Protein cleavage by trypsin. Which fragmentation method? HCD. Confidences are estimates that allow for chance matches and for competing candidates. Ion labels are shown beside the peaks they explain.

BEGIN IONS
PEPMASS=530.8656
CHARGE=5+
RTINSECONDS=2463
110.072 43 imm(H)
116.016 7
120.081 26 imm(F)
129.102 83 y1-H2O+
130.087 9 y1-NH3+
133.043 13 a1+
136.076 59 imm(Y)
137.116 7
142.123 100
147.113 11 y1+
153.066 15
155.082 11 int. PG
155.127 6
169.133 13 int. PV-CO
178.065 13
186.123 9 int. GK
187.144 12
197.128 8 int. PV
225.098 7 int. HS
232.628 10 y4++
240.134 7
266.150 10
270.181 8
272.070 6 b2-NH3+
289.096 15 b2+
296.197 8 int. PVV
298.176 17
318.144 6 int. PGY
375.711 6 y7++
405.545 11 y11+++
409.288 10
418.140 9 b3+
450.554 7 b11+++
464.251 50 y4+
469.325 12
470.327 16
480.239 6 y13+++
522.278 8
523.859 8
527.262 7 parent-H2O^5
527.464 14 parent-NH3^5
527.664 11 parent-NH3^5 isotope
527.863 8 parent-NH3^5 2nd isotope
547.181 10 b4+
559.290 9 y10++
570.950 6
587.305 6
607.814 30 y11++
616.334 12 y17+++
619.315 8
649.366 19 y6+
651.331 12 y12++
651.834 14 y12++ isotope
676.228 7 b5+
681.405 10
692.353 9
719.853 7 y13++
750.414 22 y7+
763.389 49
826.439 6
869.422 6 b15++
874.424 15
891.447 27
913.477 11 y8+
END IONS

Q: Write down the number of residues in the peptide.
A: A total of 23 residues.

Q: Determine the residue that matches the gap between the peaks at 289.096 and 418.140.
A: Spacing 129.044 -> glutamate (E), residue mass 129.043.

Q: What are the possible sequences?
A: C(+57.02)QEEEKPVVIHSPGFYTGKPGYK
Estimated probability: 0.99
Also possible: none in contention

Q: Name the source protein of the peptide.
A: TNF receptor-associated factor 6 (TRAF6, Q9Y4K3), residues 366 to 388.